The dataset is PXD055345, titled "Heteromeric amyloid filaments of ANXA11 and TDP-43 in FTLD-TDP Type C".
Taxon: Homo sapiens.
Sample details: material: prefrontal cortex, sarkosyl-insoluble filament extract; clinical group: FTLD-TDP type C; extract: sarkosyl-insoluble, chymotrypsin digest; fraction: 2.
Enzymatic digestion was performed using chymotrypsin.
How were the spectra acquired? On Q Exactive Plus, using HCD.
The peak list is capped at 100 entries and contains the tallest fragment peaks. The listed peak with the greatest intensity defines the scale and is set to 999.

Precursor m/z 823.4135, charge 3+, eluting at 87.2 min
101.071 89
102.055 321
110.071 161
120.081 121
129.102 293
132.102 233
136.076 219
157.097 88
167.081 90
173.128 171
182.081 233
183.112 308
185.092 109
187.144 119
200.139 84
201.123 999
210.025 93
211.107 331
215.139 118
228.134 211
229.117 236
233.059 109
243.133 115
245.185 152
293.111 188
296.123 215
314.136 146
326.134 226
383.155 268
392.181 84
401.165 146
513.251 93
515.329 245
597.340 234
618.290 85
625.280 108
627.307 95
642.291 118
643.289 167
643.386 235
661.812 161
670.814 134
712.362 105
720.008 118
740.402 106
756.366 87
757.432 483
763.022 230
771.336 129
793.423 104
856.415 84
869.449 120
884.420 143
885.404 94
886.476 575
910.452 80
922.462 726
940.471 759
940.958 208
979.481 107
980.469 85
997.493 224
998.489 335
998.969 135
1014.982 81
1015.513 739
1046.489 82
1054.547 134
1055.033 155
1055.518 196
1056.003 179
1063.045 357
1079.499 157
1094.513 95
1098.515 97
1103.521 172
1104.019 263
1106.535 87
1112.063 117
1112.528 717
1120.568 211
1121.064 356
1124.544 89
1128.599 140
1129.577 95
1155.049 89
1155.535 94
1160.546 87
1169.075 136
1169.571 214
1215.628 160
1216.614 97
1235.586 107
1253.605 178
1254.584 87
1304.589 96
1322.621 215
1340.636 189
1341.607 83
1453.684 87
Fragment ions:
101.071  imm(Q)
102.055  a1
132.102  y1
157.097  int. PS-CO
167.081  int. PS-H2O
185.092  int. PS
200.139  int. NL-CO
201.123  a2
211.107  b2-H2O
215.139  int. LE-CO
228.134  int. NL
229.117  b2
243.133  int. LE
245.185  y2
296.123  int. DPT-H2O
314.136  int. DPT
326.134  b3-H2O
401.165  int. PSES
513.251  int. NQRN
515.329  y4
618.290  b11-H2O^2+
627.307  b11^2+
643.289  int. PSESLE
643.386  y5
661.812  b12-H2O^2+
670.814  b12^2+
740.402  y6-NH3
756.366  y13-NH3^2+
757.432  y6
793.423  b7-H2O
856.415  b15^2+
869.449  y7-NH3
886.476  y7
922.462  b8-H2O
940.471  b8
997.493  y8-H2O
998.489  y8-NH3
1015.513  y8
1046.489  b18-H2O^2+
1054.547  y18-NH3^2+
1055.518  b18^2+
1063.045  y18^2+
1103.521  b19-H2O^2+
1104.019  b19-NH3^2+
1106.535  b10-H2O
1112.063  y19-NH3^2+
1112.528  b19^2+
1120.568  y19^2+
1121.064  y19^2+ M+1
1124.544  b10
1128.599  y9
1160.546  b20-NH3^2+
1169.075  b20^2+
1169.571  b20^2+ M+1
1215.628  y10
1235.586  b11-H2O
1253.605  b11
1322.621  b12-H2O
1340.636  b12
Best hit: EVDPTRLEPSESLEENQRNLL, probability 0.99
PTMs: none | Calculated mass: 2467.2191 Da | Precursor mass error: -0.2 ppm | Intensity explained: 70% | Bond coverage: 14 of 20 | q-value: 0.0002 | Organism: Homo sapiens | Precursor neutral mass: 2467.219 Da | Stretches of unproven order: E1-V2, P4-E8, P9-S10